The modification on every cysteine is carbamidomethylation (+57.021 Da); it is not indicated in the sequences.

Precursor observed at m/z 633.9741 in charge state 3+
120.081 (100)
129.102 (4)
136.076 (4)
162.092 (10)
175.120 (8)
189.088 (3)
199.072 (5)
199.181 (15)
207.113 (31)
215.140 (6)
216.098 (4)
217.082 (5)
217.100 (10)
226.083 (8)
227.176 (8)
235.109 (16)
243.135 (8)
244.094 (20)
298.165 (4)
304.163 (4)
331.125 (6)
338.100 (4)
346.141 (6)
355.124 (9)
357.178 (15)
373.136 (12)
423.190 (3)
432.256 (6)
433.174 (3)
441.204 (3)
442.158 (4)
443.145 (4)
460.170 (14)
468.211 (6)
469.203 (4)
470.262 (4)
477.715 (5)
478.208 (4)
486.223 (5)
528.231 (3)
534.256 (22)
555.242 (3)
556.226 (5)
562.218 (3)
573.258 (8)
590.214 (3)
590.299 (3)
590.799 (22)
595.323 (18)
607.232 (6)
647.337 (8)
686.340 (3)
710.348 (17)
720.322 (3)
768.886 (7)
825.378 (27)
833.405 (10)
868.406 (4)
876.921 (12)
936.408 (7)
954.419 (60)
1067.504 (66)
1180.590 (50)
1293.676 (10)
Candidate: FSENEIIIEDDYKER [0.99]
Monoisotopic mass: 1898.8898 Da; Precursor mass error: +5.6 ppm; Intensity explained: 90%; Protein match: Protein inturned (INTU, Q9ULD6); Residues: 90-104; Neutral mass: 1898.900 Da
Fragment ions: 120.081 (imm F), 136.076 (imm Y), 175.120 (y(1)), 189.088 (int. SE-CO), 199.072 (int. SE-H2O), 199.181 (int. II-CO), 207.113 (a(2)), 215.140 (int. EI-CO), 216.098 (int. EN-CO), 217.082 (int. SE), 217.100 (b(2)-H2O), 226.083 (int. EN-H2O), 227.176 (int. II), 235.109 (b(2)), 243.135 (int. EI), 244.094 (int. EN), 298.165 (y(4)^2), 304.163 (y(2)), 331.125 (int. SEN), 346.141 (b(3)-H2O), 355.124 (int. ENE-H2O), 357.178 (int. NEI), 373.136 (int. ENE), 432.256 (y(3)), 460.170 (int. SENE), 469.203 (y(7)-NH3^2), 470.262 (int. NEII), 477.715 (y(7)^2), 486.223 (int. ENEI), 534.256 (y(8)^2), 590.214 (b(5)-NH3), 590.799 (y(9)^2), 595.323 (y(4)), 607.232 (b(5)), 647.337 (y(10)^2), 710.348 (y(5)), 720.322 (b(6)), 768.886 (y(12)^2), 825.378 (y(6)), 833.405 (b(7)), 868.406 (y(14)-NH3^2), 876.921 (y(14)^2), 936.408 (y(7)-H2O), 954.419 (y(7)), 1067.504 (y(8)), 1180.590 (y(9)), 1293.676 (y(10))

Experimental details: Sample origin: Homo sapiens. Enzyme: trypsin. Spectra were acquired by HCD fragmentation.